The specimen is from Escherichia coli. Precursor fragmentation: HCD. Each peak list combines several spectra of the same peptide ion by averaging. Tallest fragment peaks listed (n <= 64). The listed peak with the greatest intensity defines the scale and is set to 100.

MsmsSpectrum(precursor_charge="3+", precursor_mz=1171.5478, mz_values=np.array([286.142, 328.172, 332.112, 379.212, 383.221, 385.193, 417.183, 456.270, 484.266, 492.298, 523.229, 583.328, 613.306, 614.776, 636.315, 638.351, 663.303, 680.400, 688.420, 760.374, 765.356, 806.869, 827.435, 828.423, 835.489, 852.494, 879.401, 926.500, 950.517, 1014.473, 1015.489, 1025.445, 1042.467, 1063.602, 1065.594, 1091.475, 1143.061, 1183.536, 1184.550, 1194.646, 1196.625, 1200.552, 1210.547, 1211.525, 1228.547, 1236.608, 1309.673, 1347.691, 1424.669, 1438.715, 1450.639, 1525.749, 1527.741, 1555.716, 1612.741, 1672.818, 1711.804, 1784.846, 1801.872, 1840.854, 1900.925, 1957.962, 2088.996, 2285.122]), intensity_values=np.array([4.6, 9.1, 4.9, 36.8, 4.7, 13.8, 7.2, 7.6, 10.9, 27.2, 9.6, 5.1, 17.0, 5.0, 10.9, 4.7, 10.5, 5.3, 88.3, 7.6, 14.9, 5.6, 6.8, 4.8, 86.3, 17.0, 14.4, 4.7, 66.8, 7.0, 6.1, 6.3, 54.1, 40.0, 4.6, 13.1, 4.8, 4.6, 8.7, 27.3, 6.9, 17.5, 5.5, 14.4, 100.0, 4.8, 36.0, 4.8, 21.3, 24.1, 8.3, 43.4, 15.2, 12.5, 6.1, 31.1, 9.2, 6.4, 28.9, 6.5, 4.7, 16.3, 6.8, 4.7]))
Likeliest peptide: GQEHALENYWPVMGVEFSEDMLDFPVLFGR
P(correct): 99%
Mods: none; Explained intensity: 88%; Bond coverage: 22 of 29
Fragment ions: 379.212 = y3+; 492.298 = y4+; 688.420 = y6+; 835.489 = y7+; 950.517 = y8+; 1063.602 = y9+; 1194.646 = y10+; 1309.673 = y11+; 1438.715 = y12+; 1525.749 = y13+; 1672.818 = y14+; 1801.872 = y15+; 1900.925 = y16+; 1957.962 = y17+; 2088.996 = y18+; 2285.122 = y20+; 1143.061 = y20++; 523.229 = b5+; 636.315 = b6+; 765.356 = b7+; 879.401 = b8+; 1042.467 = b9+; 1228.547 = b10+; 614.776 = b10++; 663.303 = b11++; 1424.669 = b12+; 1555.716 = b13+; 1612.741 = b14+; 806.869 = b14++; 1711.804 = b15+; 1840.854 = b16+; 1784.846 = y15-NH3+; 1025.445 = b9-NH3+; 1210.547 = b10-H2O+; 1211.525 = b10-NH3+; 1014.473 = a9+; 1200.552 = a10+; 286.142 = int. GVE; 328.172 = int. PVM; 332.112 = int. SED; 385.193 = int. PVMG; 417.183 = int. MGVE; 484.266 = int. PVMGV; 613.306 = int. PVMGVE; 1015.489 = a9+ 13C